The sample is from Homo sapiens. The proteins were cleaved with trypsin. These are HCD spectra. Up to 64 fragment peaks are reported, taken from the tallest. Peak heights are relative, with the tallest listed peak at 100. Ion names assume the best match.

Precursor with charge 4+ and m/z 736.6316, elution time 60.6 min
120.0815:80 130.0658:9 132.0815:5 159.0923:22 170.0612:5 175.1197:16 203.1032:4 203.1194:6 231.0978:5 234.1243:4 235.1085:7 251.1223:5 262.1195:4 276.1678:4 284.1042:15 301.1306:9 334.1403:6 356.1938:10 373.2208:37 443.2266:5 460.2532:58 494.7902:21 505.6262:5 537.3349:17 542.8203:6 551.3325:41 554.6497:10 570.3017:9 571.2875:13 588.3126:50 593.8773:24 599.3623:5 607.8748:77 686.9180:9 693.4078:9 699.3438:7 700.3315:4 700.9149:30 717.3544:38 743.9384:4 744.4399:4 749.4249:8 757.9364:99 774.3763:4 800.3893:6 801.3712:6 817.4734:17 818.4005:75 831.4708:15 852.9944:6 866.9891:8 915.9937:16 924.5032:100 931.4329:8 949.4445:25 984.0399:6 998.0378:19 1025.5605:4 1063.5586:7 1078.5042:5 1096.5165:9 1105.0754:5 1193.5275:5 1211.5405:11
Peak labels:
* 175.1197 = y1 +R
* 276.1678 = y2 +T
* 373.2208 = y3 +P
* 460.2532 = y4 +S
* 588.3126 = y5 +Q
* 717.3544 = y6 +E
* 818.4005 = y7 +T
* 949.4445 = y8 +M
* 1096.5165 = y9 +F
* 1211.5405 = y10 +D
* 494.7902 = b8(2+)
* 551.3325 = b9(2+) +L
* 607.8748 = b10(2+) +I
* 700.9149 = b11(2+) +W
* 757.9364 = b12(2+) +N
* 505.6262 = b12(3+)
* 831.4708 = b13(2+) +F
* 554.6497 = b13(3+)
* 866.9891 = b14(2+) +A
* 924.5032 = b15(2+) +D
* 998.0378 = b16(2+) +F
* 1063.5586 = b17(2+) +M
* 356.1938 = y3-NH3
* 443.2266 = y4-NH3
* 570.3017 = y5-H2O
* 571.2875 = y5-NH3
* 699.3438 = y6-H2O
* 700.3315 = y6-NH3
* 800.3893 = y7-H2O
* 801.3712 = y7-NH3
* 931.4329 = y8-H2O
* 1078.5042 = y9-H2O
* 1193.5275 = y10-H2O
* 542.8203 = b9-NH3(2+)
* 599.3623 = b10-NH3(2+)
* 749.4249 = b12-NH3(2+)
* 915.9937 = b15-NH3(2+)
* 1105.0754 = b18-H2O(2+)
* 203.1032 = int TE-CO
* 231.0978 = int TE
* 234.1243 = int NF-CO
* 262.1195 = int NF
* 301.1306 = int WN
* 334.1403 = int FAD
* 120.0815 = Imm-F
* 159.0923 = Imm-W
Peptide: RRKYVVGELIWNFADFMTEQSPTR
Confidence: 0.99
Modifications: none; Elemental formula: C133H203N37O37S; Error: +3.8 ppm; Matched intensity: 87%; Protein match: Beta-glucuronidase (GUSB, P08236); Residues: 577-600; Neutral mass: 2942.497 Da; Order not fixed by the main ion series: R1-E8